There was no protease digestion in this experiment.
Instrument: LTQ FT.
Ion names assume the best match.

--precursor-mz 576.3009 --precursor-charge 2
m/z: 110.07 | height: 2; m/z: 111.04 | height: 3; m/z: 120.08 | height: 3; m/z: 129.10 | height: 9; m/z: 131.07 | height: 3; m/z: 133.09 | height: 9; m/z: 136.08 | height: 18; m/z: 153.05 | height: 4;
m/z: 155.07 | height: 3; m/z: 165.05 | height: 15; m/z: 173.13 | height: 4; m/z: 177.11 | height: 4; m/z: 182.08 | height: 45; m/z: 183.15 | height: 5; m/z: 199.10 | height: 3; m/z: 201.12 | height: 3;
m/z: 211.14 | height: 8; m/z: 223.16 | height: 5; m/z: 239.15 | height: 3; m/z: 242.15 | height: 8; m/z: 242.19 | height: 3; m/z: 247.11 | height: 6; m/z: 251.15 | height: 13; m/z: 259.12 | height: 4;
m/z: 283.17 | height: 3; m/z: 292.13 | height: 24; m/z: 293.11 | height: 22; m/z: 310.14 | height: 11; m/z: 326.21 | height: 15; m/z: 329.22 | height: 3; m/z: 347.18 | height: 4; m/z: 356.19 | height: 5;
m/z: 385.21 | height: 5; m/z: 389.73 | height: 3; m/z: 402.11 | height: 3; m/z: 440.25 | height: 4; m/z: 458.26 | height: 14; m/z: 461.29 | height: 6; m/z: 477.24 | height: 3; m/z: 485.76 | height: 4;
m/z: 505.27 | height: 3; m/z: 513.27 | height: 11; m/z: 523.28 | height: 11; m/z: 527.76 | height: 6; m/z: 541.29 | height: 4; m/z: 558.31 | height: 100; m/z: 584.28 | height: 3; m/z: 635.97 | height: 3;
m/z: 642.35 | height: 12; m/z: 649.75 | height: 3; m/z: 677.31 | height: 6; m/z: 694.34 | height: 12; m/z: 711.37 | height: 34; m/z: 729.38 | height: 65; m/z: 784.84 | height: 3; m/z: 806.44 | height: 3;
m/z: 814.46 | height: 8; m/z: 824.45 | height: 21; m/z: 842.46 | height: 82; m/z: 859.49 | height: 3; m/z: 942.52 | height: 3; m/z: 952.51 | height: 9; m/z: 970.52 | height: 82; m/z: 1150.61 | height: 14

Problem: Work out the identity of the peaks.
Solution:
  182.08 y1 +Y
  310.14 y2 +Q
  694.34 y6
  242.19 b2 +KL
  329.22 b3 +S
  458.26 b4 +E
  642.35 b6 +PS
  729.38 b7 +S
  842.46 b8 +L
  970.52 b9 +Q
  485.76 b9(2+)
  292.13 y2-H2O
  293.11 y2-NH3
  677.31 y6-NH3
  440.25 b4-H2O
  711.37 b7-H2O
  356.19 b7-H2O(2+)
  824.45 b8-H2O
  952.51 b9-H2O
  814.46 a8
  942.52 a9
  173.13 int. LS-CO
  201.12 int. LS
  242.15 int. LQ
  385.21 int. PSSL
  513.27 int. PSSLQ
  136.08 immonium Y

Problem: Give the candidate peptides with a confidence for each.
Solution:
1) KLSEPSSLQY [0.99]

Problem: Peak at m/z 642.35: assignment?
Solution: At m/z 642.35: b6, corresponding to the first 6 residues (KLSEPS), charge 1+.